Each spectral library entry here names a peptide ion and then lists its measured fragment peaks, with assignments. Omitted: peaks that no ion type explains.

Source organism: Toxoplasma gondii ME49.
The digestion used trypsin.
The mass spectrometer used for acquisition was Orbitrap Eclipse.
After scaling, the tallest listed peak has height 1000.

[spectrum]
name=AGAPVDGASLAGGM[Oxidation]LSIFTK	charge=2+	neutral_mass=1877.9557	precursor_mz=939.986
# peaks
120.0803 | 92 "imm. F"; 129.0657 | 103 "b2"; 129.1010 | 159 "y1-H2O"; 147.1129 | 128 "y1"; 169.1334 | 410 "int. PV-CO"; 197.1279 | 328 "int. PV"
248.1613 | 213 "y2"; 297.1560 | 210 "b4"; 312.1563 | 830 "int. PVD"; 368.2328 | 171 "a5"; 369.1766 | 160 "int. PVDG"; 395.2294 | 433 "y3"
396.2233 | 177 "b5"; 440.2122 | 240 "int. PVDGA"; 508.3169 | 165 "y4"; 595.3463 | 233 "y5"; 808.4365 | 207 "y17-CH4SO^2"; 831.4311 | 159 "y17-H2O^2"
840.4388 | 455 "y17^2"; 905.5089 | 368 "y9-CH4SO"; 912.4928 | 233 "y8"; 930.9714 | 147 "p-H2O^2"; 969.5090 | 708 "y9"; 976.5504 | 598 "y10-CH4SO"
1040.5458 | 1000 "y10"; 1089.6268 | 171 "y11-CH4SO"; 1176.6567 | 403 "y12-CH4SO"; 1240.6644 | 762 "y12"; 1304.7189 | 335 "y14-CH4SO"; 1311.7024 | 159 "y13"
1368.7118 | 563 "y14"; 1419.7521 | 320 "y15-CH4SO"; 1483.7488 | 613 "y15"; 1582.8130 | 174 "y16"
Chance of being right: 0.99

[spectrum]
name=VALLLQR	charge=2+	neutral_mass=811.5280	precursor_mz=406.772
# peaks
72.0804 | 723 "imm. V"; 84.0440 | 131 "imm. Q-NH3"; 86.0959 | 1000 "imm. L/I"; 101.0705 | 74 "imm. Q"; 143.1175 | 474 "a2"; 157.1329 | 57 "int. AL-CO"
158.0926 | 37 "y1-NH3"; 171.1124 | 406 "b2"; 175.1187 | 340 "y1"; 185.1281 | 61 "int. AL"; 199.1803 | 142 "int. LL-CO"; 227.1755 | 102 "int. LL"
242.1495 | 48 "int. LQ"; 284.1969 | 101 "b3"; 286.1508 | 125 "y2-NH3"; 298.2115 | 45 "int. ALL"; 303.1773 | 91 "y2"; 399.2352 | 70 "y3-NH3"
416.2623 | 454 "y3"; 512.3175 | 42 "y4-NH3"; 529.3463 | 634 "y4"; 625.4048 | 39 "y5-NH3"; 642.4305 | 827 "y5"; 713.4659 | 616 "y6"
Chance of being right: 0.99

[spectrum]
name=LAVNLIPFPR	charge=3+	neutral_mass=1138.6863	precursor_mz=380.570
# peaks
86.0962 | 414 "imm. L/I"; 112.0866 | 18 "imm. R-NH3"; 120.0807 | 45 "imm. F"; 143.1180 | 29 "int. AV-CO"; 157.1334 | 45 "a2"; 158.0924 | 36 "y1-NH3"
171.1128 | 28 "int. AV"; 175.1190 | 122 "y1"; 185.1285 | 116 "b2"; 186.1239 | 20 "int. VN-CO"; 199.1803 | 17 "int. LI-CO"; 200.1395 | 58 "int. NL-CO"
214.1188 | 109 "int. VN"; 217.1336 | 114 "int. PF-CO"; 227.1756 | 20 "int. LI"; 228.1345 | 80 "int. NL"; 245.1290 | 60 "int. PF"; 255.1455 | 275 "y2-NH3"
258.6504 | 45 "y4^2"; 266.1844 | 13 "b3-H2O"; 272.1719 | 203 "y2"; 284.1972 | 63 "b3"; 285.1561 | 126 "int. AVN"; 327.2034 | 44 "int. VNL"
341.2188 | 99 "int. NLI"; 370.2455 | 44 "a4"; 398.2403 | 148 "b4"; 402.2149 | 38 "y3-NH3"; 419.2411 | 81 "y3"; 483.3291 | 43 "a5"
494.2961 | 27 "b5-NH3"; 499.2679 | 27 "y4-NH3"; 511.3246 | 74 "b5"; 516.2937 | 1000 "y4"
Chance of being right: 0.99

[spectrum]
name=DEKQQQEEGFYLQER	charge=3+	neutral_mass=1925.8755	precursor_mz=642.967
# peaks
120.0805 | 371 "imm. F"; 136.0754 | 386 "imm. Y"; 175.1191 | 257 "y1"; 217.0818 | 256 "a2"; 240.0981 | 92 "int. QE-H2O"; 245.0773 | 139 "b2"
257.1245 | 55 "int. QQ"; 258.1096 | 62 "int. QE"; 304.1622 | 120 "y2"; 432.2220 | 464 "y3"; 435.1879 | 106 "b7-NH3^2"; 483.2221 | 73 "b4-H2O"
484.2075 | 81 "b4-NH3"; 501.2331 | 109 "b4"; 545.3056 | 735 "y4"; 629.2922 | 152 "b5"; 641.2968 | 83 "y10-NH3^2"; 708.3698 | 1000 "y5"
757.3490 | 84 "b6"; 841.9105 | 81 "y13^2"; 842.4174 | 140 "y13^2 13C"; 855.4376 | 283 "y6"; 886.3892 | 70 "b7"; 912.4604 | 871 "y7"
1023.4987 | 60 "y8-H2O"; 1041.5016 | 384 "y8"; 1072.4579 | 121 "b9"
Chance of being right: 0.99

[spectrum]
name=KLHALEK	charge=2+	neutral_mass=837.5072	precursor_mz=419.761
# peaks
84.0441 | 40 "imm. E-H2O"; 84.0804 | 1000 "imm. K-NH3"; 86.0960 | 259 "imm. L/I"; 101.1068 | 56 "a1"; 102.0545 | 46 "imm. E"; 110.0707 | 254 "imm. H"
129.1017 | 820 "y1-H2O"; 130.0857 | 251 "y1-NH3"; 147.1125 | 327 "y1"; 157.1328 | 32 "int. AL-CO"; 181.1088 | 40 "int. HA-CO"; 185.1285 | 40 "int. AL"
209.1030 | 231 "int. HA"; 224.1754 | 65 "b2-H2O"; 225.1595 | 47 "b2-NH3"; 242.1862 | 53 "b2"; 251.1501 | 123 "int. LH"; 258.1450 | 132 "y2-H2O"
276.1556 | 88 "y2"; 299.1716 | 197 "y5^2"; 322.1874 | 266 "int. LHA"; 355.7143 | 45 "y6^2"; 361.2349 | 76 "b3-H2O"; 379.2445 | 66 "b3"
389.2395 | 140 "y3"; 411.2476 | 85 "p-NH3^2"; 433.2555 | 40 "b4-NH3"; 435.2724 | 65 "int. LHAL"; 450.2838 | 68 "b4"; 451.2303 | 158 "int. HALE"
460.2771 | 243 "y4"; 535.3739 | 32 "a5"; 546.3398 | 25 "b5-NH3"; 563.3669 | 62 "b5"; 579.3245 | 87 "y5-H2O"; 597.3361 | 434 "y5"
664.4150 | 46 "a6"; 675.3807 | 38 "b6-NH3"; 692.4082 | 80 "b6"; 710.4200 | 296 "y6"
Chance of being right: 0.99

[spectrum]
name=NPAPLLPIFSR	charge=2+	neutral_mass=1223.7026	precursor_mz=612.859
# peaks
86.0962 | 19 "imm. L/I"; 120.0809 | 23 "imm. F"; 141.1023 | 16 "int. PA-CO"; 169.0972 | 14 "int. PA"; 175.1191 | 16 "y1"; 183.1494 | 32 "int. PL-CO"
184.1084 | 23 "a2"; 195.0765 | 84 "b2-NH3"; 211.1442 | 56 "int. PL"; 212.1032 | 251 "b2"; 265.1295 | 31 "b3-H2O"; 266.1140 | 169 "b3-NH3"
282.1817 | 16 "int. APL"; 283.1408 | 99 "b3"; 324.2290 | 32 "int. PLL"; 363.1682 | 17 "b4-NH3"; 392.1929 | 10 "y3-NH3"; 471.7932 | 60 "y8^2"
476.2493 | 15 "b5-NH3"; 602.3331 | 24 "y5-NH3"; 619.3571 | 235 "y5"; 732.4422 | 73 "y6"; 845.5259 | 56 "y7"; 925.5522 | 18 "y8-NH3"
942.5773 | 1000 "y8"; 1013.6135 | 99 "y9"
Chance of being right: 0.99